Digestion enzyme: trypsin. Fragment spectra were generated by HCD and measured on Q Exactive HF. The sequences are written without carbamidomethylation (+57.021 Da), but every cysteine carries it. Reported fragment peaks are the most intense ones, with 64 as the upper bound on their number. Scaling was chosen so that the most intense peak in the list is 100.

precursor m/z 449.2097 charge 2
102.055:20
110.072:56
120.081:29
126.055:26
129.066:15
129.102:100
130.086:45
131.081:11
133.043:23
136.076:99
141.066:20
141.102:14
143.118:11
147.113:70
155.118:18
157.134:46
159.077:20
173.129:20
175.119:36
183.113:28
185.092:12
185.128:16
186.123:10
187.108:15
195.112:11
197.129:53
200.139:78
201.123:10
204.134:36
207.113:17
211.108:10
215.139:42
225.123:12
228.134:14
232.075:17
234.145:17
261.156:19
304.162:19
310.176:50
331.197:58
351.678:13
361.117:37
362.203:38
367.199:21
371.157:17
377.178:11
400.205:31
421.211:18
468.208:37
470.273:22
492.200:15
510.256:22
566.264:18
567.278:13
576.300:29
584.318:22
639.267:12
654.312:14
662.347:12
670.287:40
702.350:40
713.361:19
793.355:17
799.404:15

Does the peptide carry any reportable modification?
Nope.

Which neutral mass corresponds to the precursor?
896.405 Da = 2 × (m/z − 1.00728).

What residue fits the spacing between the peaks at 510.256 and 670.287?
The step is 160.031; cysteine (C) with carbamidomethylation has residue mass 160.031 and matches it.

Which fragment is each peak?
  102.055 Imm-E
  129.102 y1-H2O
  130.086 y1-NH3
  133.043 Imm-C(cam)
  136.076 Imm-Y
  147.113 y1
  200.139 a2
  211.108 b2-NH3
  228.134 b2
  310.176 y2
  361.117 int(CAE)
  421.211 y3-H2O
  510.256 y4
  670.287 y5

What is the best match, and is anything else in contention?
  NLCAEYK	0.95

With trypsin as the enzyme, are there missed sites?
Zero missed sites.